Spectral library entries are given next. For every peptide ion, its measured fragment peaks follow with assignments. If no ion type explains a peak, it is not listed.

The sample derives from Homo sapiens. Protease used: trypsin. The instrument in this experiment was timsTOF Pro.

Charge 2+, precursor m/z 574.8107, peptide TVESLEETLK
361.248 14 y3
490.290 5 y4
601.316 7 y5-H2O
619.336 29 y5
732.419 24 y6
819.446 56 y7
930.477 25 y8-H2O
948.487 100 y8
Reliability: 99%